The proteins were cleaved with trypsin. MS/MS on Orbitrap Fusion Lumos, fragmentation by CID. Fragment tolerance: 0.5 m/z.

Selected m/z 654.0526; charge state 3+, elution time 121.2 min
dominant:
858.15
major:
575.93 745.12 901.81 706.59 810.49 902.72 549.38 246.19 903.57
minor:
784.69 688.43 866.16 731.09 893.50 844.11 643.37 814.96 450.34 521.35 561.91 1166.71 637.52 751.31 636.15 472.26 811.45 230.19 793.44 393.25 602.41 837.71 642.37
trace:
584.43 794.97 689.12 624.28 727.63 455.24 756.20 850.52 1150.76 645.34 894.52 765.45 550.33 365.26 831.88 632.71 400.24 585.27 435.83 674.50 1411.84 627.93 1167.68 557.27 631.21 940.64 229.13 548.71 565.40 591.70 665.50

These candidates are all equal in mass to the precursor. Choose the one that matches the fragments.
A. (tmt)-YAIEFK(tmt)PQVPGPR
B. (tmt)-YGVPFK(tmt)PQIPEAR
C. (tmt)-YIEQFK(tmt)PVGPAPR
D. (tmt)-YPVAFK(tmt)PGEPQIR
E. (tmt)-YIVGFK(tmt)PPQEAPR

Pick B, (tmt)-YGVPFK(tmt)PQIPEAR. Number of matched b and y ions: 5 for A, 21 for B, 4 for C, 5 for D and 9 for E.

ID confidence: 99%
Ions assigned: {"y2": 246.19, "a1": 365.26, "b1": 393.25, "b2": 450.34, "y4-NH3": 455.24, "y4": 472.26, "a3": 521.35, "b3": 549.38, "b3 isotope": 550.33, "b6^2+": 575.93, "y8^2+": 584.43, "b8^2+": 688.43, "y10^2+": 706.59, "b9^2+": 745.12, "y11^2+": 756.20, "y12^2+ or b10-H2O^2+": 784.69, "y7": 810.49, "y7 isotope": 811.45, "b11^2+": 858.15, "b12^2+": 893.50, "b6": 1150.76, "y10": 1411.84}